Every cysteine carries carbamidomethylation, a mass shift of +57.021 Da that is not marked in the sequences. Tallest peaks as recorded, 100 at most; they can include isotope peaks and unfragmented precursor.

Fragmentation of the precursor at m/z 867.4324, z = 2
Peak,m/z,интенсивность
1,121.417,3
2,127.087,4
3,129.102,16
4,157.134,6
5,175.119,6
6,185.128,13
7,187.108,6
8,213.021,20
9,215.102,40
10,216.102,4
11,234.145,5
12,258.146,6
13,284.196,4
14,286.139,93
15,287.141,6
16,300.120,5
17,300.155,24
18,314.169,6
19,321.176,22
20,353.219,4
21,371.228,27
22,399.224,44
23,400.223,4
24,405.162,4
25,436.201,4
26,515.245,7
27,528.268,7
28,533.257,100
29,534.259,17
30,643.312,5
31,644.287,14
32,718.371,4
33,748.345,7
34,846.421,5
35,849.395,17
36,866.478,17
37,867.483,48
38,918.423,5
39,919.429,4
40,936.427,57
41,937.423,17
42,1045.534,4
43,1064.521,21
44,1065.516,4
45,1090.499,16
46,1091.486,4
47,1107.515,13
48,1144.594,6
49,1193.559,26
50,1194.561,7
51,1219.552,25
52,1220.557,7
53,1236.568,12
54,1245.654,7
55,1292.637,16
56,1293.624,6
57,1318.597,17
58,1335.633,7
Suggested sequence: VDALVEK[Carbamyl]STSQPDSSK - good
Modifications: carbamylation on K7 | Theoretical neutral mass: 1732.8479 Da | Intensity explained: 71% | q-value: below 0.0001
Interpreted peaks: y5 = 533.257, b3 = 286.139, y9 = 936.427, b4 = 399.224, b2 = 215.102, a4 = 371.228, y11-NH3 = 1219.552, internal-DAL = 300.155, y3 = 321.176, y5 M+1 = 534.259, y8 = 849.395, y9 M+1 = 937.423, y1-H2O = 129.102, y10-NH3 = 1090.499, y6-NH3 = 644.287, internal-AL = 185.128, y11 = 1236.568, y5-H2O = 515.245, y11-NH3 M+1 = 1220.557, y12 = 1335.633, y7 = 748.345, b10-H2O^2 = 528.268, b3 M+1 = 287.141, a3 = 258.146, a2 = 187.108, internal-AL-CO = 157.134, internal-PDS = 300.120, y9-H2O = 918.423, y2 = 234.145, y4 = 436.201, y9-H2O M+1 = 919.429, b4 M+1 = 400.223, internal-ALV = 284.196

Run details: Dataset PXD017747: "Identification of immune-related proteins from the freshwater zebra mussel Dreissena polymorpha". Biological source: Dreissena polymorpha. Digested with trypsin. The spectra were recorded on Q Exactive HF.